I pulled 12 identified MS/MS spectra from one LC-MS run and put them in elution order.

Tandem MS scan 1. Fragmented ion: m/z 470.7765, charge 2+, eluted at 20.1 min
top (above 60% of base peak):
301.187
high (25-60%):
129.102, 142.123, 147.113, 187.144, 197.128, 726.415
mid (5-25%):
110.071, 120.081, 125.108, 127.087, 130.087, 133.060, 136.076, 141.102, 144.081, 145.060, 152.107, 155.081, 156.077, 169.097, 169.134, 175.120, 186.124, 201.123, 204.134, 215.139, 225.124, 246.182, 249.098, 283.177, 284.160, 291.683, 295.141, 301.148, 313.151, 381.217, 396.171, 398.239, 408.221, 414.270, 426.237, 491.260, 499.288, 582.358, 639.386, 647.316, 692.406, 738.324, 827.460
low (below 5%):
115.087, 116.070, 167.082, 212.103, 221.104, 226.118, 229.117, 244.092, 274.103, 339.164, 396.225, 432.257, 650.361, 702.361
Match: LTSGPALPGK
Posterior probability: 0.99
Competing matches: none in contention
Mods: none | Chemical formula: C42H73N11O13 | Theoretical neutral mass: 939.5389 Da
Peak annotations:
* 127.087 = internal GP-CO
* 129.102 = y1-H2O
* 130.087 = y1-NH3
* 141.102 = internal PA-CO
* 145.060 = internal SG
* 147.113 = y1
* 155.081 = internal GP
* 169.097 = internal PA
* 186.124 = y2-H2O
* 187.144 = a2
* 197.128 = b2-H2O
* 204.134 = y2
* 215.139 = b2
* 226.118 = internal GPA
* 283.177 = y3-H2O
* 284.160 = b3-H2O
* 291.683 = y6²⁺
* 301.187 = y3
* 313.151 = internal SGPA
* 414.270 = y4
* 582.358 = y6
* 639.386 = y7
* 726.415 = y8
* 827.460 = y9

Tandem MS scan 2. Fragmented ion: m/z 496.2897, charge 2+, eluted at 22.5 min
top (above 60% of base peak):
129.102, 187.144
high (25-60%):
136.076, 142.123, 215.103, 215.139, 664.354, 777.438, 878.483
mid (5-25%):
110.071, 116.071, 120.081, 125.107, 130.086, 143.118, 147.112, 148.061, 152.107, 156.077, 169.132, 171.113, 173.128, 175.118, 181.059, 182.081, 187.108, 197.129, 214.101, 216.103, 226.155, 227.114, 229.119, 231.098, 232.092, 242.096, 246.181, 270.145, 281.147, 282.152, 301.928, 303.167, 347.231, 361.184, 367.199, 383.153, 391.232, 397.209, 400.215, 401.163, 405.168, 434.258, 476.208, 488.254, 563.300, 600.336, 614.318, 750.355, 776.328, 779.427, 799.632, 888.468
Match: LTITESTVK
Posterior probability: 0.99
Competing matches: none in contention
Mods: none | Chemical formula: C43H78N10O16 | Theoretical neutral mass: 990.5597 Da
Peak annotations:
* 129.102 = y1-H2O
* 130.086 = y1-NH3
* 147.112 = y1
* 187.144 = a2
* 197.129 = b2-H2O
* 215.139 = b2
* 246.181 = y2
* 282.152 = y5²⁺
* 347.231 = y3
* 434.258 = y4
* 563.300 = y5
* 664.354 = y6
* 777.438 = y7
* 878.483 = y8

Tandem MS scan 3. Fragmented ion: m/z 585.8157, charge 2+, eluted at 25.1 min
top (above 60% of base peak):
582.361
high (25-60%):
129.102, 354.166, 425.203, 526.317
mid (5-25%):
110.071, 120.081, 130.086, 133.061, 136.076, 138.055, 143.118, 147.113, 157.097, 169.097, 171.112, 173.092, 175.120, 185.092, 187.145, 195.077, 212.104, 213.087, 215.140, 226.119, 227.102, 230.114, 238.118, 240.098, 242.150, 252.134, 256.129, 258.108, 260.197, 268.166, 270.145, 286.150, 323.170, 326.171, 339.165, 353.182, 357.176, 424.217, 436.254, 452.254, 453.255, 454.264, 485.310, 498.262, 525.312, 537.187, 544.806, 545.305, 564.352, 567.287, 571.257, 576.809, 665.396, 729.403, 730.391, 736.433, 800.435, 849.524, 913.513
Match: QELAM(ox)PPQIK
Posterior probability: 0.99
Competing matches: none in contention
Mods: oxidation on M5 | Chemical formula: C51H87N13O16S | Theoretical neutral mass: 1169.6114 Da
Peak annotations:
* 129.102 = y1-H2O
* 130.086 = y1-NH3
* 147.113 = y1
* 230.114 = a2
* 240.098 = b2-H2O
* 258.108 = b2
* 260.197 = y2
* 323.170 = internal PPQ
* 353.182 = b3-H2O
* 354.166 = b3-NH3
* 424.217 = b4-H2O
* 425.203 = b4-NH3
* 436.254 = internal PPQI
* 485.310 = y4
* 571.257 = b5-H2O
* 576.809 = precursor-H2O²⁺
* 582.361 = y5
* 665.396 = y6-CH4SO
* 729.403 = y6
* 736.433 = y7-CH4SO
* 800.435 = y7
* 849.524 = y8-CH4SO
* 913.513 = y8

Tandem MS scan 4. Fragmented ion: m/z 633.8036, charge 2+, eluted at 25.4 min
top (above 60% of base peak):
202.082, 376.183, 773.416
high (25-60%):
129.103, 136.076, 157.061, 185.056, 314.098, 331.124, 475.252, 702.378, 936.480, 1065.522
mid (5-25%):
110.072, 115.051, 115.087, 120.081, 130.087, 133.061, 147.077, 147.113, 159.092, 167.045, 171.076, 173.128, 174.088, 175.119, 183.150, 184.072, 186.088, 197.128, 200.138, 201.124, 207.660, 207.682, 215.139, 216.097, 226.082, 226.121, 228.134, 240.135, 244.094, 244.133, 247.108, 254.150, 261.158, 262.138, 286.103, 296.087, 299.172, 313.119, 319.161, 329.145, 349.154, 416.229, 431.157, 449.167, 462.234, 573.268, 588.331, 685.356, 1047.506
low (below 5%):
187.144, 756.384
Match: SNEYANLVGGDK
Posterior probability: 0.99
Competing matches: none in contention
Mods: none | Chemical formula: C53H83N15O21 | Theoretical neutral mass: 1265.5888 Da
Peak annotations:
* 115.051 = internal GG
* 129.103 = y1-H2O
* 130.087 = y1-NH3
* 136.076 = Imm-Y
* 147.113 = y1
* 174.088 = a2
* 184.072 = b2-H2O
* 185.056 = b2-NH3
* 186.088 = internal AN
* 200.138 = internal NL-CO
* 202.082 = b2
* 216.097 = internal NE-CO
* 226.082 = internal NE-H2O
* 228.134 = internal NL
* 244.094 = internal NE
* 262.138 = y2
* 299.172 = internal ANL
* 314.098 = b3-NH3
* 319.161 = y3
* 329.145 = internal VGGD
* 331.124 = b3
* 376.183 = y4
* 462.234 = internal YANL
* 475.252 = y5
* 588.331 = y6
* 685.356 = y7-NH3
* 702.378 = y7
* 756.384 = y8-NH3
* 773.416 = y8
* 936.480 = y9
* 1047.506 = y10-H2O
* 1065.522 = y10

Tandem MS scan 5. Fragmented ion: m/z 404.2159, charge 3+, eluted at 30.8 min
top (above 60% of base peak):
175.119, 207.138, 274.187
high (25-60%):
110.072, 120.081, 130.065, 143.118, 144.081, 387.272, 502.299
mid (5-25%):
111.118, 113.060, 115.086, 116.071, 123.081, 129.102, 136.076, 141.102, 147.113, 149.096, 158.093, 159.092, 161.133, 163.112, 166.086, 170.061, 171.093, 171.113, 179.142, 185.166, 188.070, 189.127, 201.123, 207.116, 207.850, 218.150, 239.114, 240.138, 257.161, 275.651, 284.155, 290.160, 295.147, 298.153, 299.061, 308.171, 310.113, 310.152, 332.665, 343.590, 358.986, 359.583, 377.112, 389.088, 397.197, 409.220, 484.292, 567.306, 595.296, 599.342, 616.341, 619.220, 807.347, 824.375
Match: GIHTWNDLVR
Posterior probability: 0.99
Competing matches: none in contention
Mods: none | Chemical formula: C54H83N17O15 | Theoretical neutral mass: 1209.6255 Da
Peak annotations:
* 110.072 = Imm-H
* 143.118 = a2
* 158.093 = y1-NH3
* 159.092 = Imm-W
* 171.113 = b2
* 175.119 = y1
* 239.114 = internal HT
* 257.161 = y2-NH3
* 274.187 = y2
* 290.160 = b3-H2O
* 298.153 = b5²⁺
* 308.171 = b3
* 387.272 = y3
* 409.220 = b4
* 484.292 = y4-H2O
* 502.299 = y4
* 567.306 = a5
* 595.296 = b5
* 616.341 = y5
* 807.347 = b7-NH3
* 824.375 = b7

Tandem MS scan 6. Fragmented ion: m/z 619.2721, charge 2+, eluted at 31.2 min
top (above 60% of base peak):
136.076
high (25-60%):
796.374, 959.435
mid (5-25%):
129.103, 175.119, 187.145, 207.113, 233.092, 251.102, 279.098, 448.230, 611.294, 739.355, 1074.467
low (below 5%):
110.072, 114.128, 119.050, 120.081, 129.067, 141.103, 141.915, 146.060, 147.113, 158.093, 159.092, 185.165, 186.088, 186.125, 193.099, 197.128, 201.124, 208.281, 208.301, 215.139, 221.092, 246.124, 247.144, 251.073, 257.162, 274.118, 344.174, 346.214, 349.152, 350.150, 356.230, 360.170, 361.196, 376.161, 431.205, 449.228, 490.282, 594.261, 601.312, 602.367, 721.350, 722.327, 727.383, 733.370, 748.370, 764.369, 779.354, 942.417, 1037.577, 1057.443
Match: YDYGQYSWR
Posterior probability: 0.99
Competing matches: none in contention
Mods: none | Chemical formula: C58H72N14O17 | Theoretical neutral mass: 1236.5200 Da
Peak annotations:
* 136.076 = Imm-Y
* 158.093 = y1-NH3
* 159.092 = Imm-W
* 175.119 = y1
* 186.088 = internal GQ
* 193.099 = internal YG-CO
* 221.092 = internal YG
* 246.124 = internal SW-CO
* 251.102 = a2
* 274.118 = internal SW
* 279.098 = b2
* 344.174 = y2-NH3
* 349.152 = internal YGQ
* 361.196 = y2
* 431.205 = y3-NH3
* 448.230 = y3
* 611.294 = y4
* 722.327 = y5-NH3
* 739.355 = y5
* 779.354 = y6-NH3
* 796.374 = y6
* 942.417 = y7-NH3
* 959.435 = y7
* 1057.443 = y8-NH3
* 1074.467 = y8

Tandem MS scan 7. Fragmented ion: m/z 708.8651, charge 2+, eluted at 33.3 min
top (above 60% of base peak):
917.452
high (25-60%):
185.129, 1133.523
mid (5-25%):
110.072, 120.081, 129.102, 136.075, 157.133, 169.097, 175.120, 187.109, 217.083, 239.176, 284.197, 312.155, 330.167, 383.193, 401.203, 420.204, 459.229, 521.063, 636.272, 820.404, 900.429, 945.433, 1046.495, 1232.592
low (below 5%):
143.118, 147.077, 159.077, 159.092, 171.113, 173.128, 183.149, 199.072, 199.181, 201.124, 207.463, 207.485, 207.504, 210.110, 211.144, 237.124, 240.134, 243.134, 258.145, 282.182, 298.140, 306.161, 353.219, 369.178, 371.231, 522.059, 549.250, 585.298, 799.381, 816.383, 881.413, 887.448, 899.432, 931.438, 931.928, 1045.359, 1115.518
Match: LAVSEPLASENMR
Posterior probability: 0.99
Competing matches: none in contention
Mods: none | Chemical formula: C59H101N17O21S | Theoretical neutral mass: 1415.7079 Da
Peak annotations:
* 143.118 = internal AV-CO
* 157.133 = a2
* 159.077 = internal AS
* 169.097 = internal VS-H2O
* 171.113 = internal AV
* 175.120 = y1
* 183.149 = internal PL-CO
* 185.129 = b2
* 187.109 = internal VS
* 199.072 = internal SE-H2O
* 211.144 = internal PL
* 217.083 = internal SE
* 240.134 = internal AVS-H2O
* 258.145 = internal AVS
* 282.182 = internal PLA
* 284.197 = b3
* 306.161 = y2
* 353.219 = b4-H2O
* 371.231 = b4
* 401.203 = internal LASE
* 420.204 = y3
* 459.229 = y8²⁺
* 549.250 = y4
* 636.272 = y5
* 820.404 = y7
* 899.432 = y8-H2O
* 900.429 = y8-NH3
* 917.452 = y8
* 1046.495 = y9
* 1115.518 = y10-H2O
* 1133.523 = y10
* 1232.592 = y11

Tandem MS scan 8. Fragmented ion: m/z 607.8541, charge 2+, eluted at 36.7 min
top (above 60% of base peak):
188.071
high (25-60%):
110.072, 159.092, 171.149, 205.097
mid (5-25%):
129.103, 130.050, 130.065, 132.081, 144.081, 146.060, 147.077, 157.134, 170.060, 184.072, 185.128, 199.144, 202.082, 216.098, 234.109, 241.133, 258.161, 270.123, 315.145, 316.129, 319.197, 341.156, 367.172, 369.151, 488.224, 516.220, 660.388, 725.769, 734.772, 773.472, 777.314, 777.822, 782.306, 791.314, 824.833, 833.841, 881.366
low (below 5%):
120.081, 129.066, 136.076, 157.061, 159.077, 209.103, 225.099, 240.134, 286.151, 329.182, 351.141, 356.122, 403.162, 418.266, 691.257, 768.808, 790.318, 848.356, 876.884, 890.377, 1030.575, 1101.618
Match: IAEQLELVTAK
Posterior probability: 0.90
Competing matches: none in contention
Mods: none | Chemical formula: C54H95N13O18 | Theoretical neutral mass: 1213.6918 Da
Peak annotations:
* 129.103 = y1-H2O
* 157.134 = a2
* 185.128 = b2
* 319.197 = y3
* 418.266 = y4
* 660.388 = y6
* 773.472 = y7
* 1030.575 = y9
* 1101.618 = y10

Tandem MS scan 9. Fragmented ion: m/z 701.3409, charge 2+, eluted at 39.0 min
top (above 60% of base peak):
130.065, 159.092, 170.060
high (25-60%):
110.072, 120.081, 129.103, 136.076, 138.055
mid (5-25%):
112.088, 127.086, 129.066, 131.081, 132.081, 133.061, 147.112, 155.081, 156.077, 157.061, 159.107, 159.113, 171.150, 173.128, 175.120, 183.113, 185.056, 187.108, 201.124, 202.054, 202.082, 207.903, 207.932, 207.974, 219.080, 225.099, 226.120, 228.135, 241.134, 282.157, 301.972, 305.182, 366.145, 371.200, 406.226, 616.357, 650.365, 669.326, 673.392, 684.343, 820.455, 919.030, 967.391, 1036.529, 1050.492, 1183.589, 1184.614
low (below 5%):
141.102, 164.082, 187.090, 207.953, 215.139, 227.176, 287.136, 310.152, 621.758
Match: AM(ox)FSEFGPITSAK
Posterior probability: 0.90
Competing matches: none in contention
Mods: oxidation on M2 | Chemical formula: C63H96N14O20S | Theoretical neutral mass: 1400.6646 Da
Peak annotations:
* 120.081 = Imm-F
* 129.103 = y1-H2O
* 147.112 = y1
* 155.081 = b2-CH4SO
* 201.124 = y2-NH3
* 219.080 = b2
* 305.182 = y3
* 366.145 = b3
* 406.226 = y4
* 616.357 = y6
* 673.392 = y7
* 820.455 = y8
* 1036.529 = y10
* 1183.589 = y11

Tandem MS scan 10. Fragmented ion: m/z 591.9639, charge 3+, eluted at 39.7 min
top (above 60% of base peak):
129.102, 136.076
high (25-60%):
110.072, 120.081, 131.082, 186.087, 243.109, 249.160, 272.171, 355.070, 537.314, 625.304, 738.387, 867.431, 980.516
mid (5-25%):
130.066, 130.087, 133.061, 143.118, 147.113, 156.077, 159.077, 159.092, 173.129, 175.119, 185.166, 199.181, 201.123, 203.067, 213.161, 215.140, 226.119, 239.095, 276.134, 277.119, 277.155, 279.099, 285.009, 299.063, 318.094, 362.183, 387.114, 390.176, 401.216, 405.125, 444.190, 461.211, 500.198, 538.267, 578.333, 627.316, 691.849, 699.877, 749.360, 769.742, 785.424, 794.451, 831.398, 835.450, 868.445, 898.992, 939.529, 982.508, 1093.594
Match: IYDSDSILELSHEPR
Posterior probability: 0.99
Competing matches: none in contention
Mods: none | Chemical formula: C77H120N20O28 | Theoretical neutral mass: 1772.8581 Da
Peak annotations:
* 110.072 = Imm-H
* 136.076 = Imm-Y
* 175.119 = y1
* 249.160 = a2
* 272.171 = y2
* 277.155 = b2
* 318.094 = internal DSD
* 401.216 = y3
* 405.125 = internal DSDS
* 538.267 = y4
* 625.304 = y5
* 691.849 = y12²⁺
* 738.387 = y6
* 749.360 = y13²⁺
* 867.431 = y7
* 980.516 = y8
* 1093.594 = y9

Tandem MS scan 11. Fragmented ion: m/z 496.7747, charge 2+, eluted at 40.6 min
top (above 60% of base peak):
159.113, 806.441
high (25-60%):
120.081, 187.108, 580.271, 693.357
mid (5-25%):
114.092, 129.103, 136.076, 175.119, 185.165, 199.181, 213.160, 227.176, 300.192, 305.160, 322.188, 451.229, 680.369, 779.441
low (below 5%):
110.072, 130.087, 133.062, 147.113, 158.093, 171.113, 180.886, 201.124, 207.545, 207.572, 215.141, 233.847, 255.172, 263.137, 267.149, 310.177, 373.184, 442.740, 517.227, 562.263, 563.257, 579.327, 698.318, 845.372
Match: SVLLEEFR
Posterior probability: 0.99
Competing matches: none in contention
Mods: none | Chemical formula: C45H73N11O14 | Theoretical neutral mass: 991.5338 Da
Peak annotations:
* 120.081 = Imm-F
* 158.093 = y1-NH3
* 159.113 = a2
* 175.119 = y1
* 185.165 = internal VL-CO
* 187.108 = b2
* 199.181 = internal LL-CO
* 213.160 = internal VL
* 227.176 = internal LL
* 300.192 = b3
* 305.160 = y2-NH3
* 322.188 = y2
* 451.229 = y3
* 562.263 = y4-H2O
* 580.271 = y4
* 693.357 = y5
* 806.441 = y6

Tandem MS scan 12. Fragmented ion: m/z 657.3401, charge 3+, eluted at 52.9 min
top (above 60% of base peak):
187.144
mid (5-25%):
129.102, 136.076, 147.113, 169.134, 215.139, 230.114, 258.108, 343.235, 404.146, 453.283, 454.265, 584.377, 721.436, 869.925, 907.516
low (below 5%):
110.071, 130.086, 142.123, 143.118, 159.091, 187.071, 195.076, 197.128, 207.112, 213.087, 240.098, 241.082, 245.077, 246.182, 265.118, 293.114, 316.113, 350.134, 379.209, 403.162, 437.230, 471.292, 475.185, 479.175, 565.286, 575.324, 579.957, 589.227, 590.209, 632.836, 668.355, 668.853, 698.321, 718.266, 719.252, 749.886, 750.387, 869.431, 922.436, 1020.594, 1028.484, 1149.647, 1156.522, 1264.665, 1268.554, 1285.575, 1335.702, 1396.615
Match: TIQEYADEIWHIQPVK
Posterior probability: 0.99
Competing matches: none in contention
Mods: none | Chemical formula: C91H136N22O27 | Theoretical neutral mass: 1968.9945 Da
Peak annotations:
* 110.071 = Imm-H
* 129.102 = y1-H2O
* 130.086 = y1-NH3
* 136.076 = Imm-Y
* 147.113 = y1
* 159.091 = Imm-W
* 187.071 = internal AD
* 187.144 = a2
* 197.128 = b2-H2O
* 215.139 = b2
* 230.114 = internal QE-CO
* 240.098 = internal QE-H2O
* 245.077 = internal DE
* 246.182 = y2
* 258.108 = internal QE
* 265.118 = internal EY-CO
* 293.114 = internal EY
* 316.113 = internal ADE
* 343.235 = y3
* 350.134 = internal YAD
* 379.209 = internal HIQ
* 437.230 = internal IWH
* 453.283 = y4-H2O
* 454.265 = y7²⁺
* 471.292 = y4
* 479.175 = internal EYAD
* 565.286 = internal WHIQ
* 575.324 = y9²⁺
* 584.377 = y5
* 632.836 = y10²⁺
* 668.355 = y11²⁺
* 668.853 = y11²⁺ M+1
* 721.436 = y6
* 749.886 = y12²⁺
* 750.387 = y12²⁺ M+1
* 869.431 = y14-H2O²⁺
* 869.925 = y14-NH3²⁺
* 907.516 = y7
* 1020.594 = y8
* 1149.647 = y9
* 1264.665 = y10
* 1335.702 = y11

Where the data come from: Peptides were produced with trypsin as the protease. MS/MS on Q Exactive, fragmentation by HCD.